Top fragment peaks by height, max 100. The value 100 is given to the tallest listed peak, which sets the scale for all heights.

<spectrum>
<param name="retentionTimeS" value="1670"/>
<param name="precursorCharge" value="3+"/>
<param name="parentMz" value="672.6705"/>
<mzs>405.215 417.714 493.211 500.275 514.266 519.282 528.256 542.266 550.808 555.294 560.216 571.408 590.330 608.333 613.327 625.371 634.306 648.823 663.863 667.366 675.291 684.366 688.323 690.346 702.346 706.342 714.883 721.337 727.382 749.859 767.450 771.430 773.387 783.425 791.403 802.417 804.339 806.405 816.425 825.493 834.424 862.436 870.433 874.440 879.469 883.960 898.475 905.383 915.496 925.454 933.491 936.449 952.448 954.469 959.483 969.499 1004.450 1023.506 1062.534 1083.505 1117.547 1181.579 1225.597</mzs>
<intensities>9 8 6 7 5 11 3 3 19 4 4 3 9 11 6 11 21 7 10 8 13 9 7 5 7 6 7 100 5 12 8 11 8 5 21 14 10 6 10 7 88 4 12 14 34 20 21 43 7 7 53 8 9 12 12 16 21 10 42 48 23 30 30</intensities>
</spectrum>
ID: FKEISN(deam)AYEVLSDDEKK (confident, 98%)
Mods: deamidation on N6; Chemical formula: C89H138N20O33; Precursor error: +8.0 ppm; Explained intensity: 51%; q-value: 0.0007; Observed mass: 2014.990 Da
Marked peaks: b3 405.215, y7(2+) 417.714, y4 519.282, y5 634.306, y11(2+) 648.823, b6-H2O 702.346, y12(2+) 706.342, y6 721.337, y13(2+) 749.859, b7-H2O 773.387, b7 791.403, y14(2+) 806.405, y7-H2O 816.425, y7 834.424, y8-H2O 915.496, y8 933.491, b8-H2O 936.449, b8 954.469, y9 1062.534, b9 1083.505, y10 1225.597

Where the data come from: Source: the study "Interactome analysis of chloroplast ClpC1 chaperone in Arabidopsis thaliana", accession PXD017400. The sample under study is from Arabidopsis thaliana. The protease here was trypsin. Mass spectrometer used: Q Exactive.